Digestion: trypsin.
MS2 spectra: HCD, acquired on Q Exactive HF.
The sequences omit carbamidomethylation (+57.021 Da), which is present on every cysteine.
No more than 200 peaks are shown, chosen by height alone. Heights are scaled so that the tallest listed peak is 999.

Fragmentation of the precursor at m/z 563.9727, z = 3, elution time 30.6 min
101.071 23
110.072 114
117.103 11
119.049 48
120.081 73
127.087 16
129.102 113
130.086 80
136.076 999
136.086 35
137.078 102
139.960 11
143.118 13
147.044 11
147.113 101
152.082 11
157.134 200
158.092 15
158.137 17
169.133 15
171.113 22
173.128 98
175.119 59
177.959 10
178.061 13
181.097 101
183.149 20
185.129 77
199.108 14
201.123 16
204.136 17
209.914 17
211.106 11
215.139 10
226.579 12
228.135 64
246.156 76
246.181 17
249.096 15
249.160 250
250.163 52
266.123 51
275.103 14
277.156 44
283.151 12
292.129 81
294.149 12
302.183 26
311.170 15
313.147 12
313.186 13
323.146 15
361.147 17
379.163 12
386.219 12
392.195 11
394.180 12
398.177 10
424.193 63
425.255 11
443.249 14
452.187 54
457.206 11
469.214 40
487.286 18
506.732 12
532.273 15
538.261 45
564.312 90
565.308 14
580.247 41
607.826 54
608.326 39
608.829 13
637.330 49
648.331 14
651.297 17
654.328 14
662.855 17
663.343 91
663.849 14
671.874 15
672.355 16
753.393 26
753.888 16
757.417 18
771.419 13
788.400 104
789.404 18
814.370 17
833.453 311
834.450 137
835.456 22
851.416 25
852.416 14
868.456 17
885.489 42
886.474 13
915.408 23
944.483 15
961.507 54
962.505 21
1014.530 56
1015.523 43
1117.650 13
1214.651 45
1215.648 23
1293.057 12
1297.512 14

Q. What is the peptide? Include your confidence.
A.
* ALYQSIEQNRPSGVK - 90%

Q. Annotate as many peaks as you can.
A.
147.11 y1 +K
246.18 y2 +V
487.29 y5 +PSG
757.42 y7 +NR
885.49 y8 +Q
443.25 y8^2
1014.53 y9 +E
1214.65 y11 +SI
607.83 y11^2
753.39 y13^2 +YQ
185.13 b2 +AL
129.10 y1-H2O
130.09 y1-NH3
313.19 y6-H2O^2
868.46 y8-NH3
662.86 y12-H2O^2
663.34 y12-NH3^2
157.13 a2
173.13 int SI-CO
201.12 int SI
292.13 int YQ
361.15 int YQS-H2O
379.16 int YQS
101.07 immonium Q
136.08 immonium Y
137.08 immonium Y 13C
158.14 a2 13C
608.33 y11^2 13C
608.83 y11^2 13C2
663.85 y12-NH3^2 13C
753.89 y13^2 13C
1215.65 y11 13C
Likely co-fragmented peptide: YLADAGHQPVVYEAR [z=3] - y1 175.12, y2 246.16, b2 277.16, y4 538.26, y5 637.33, y7 833.45, y8 961.51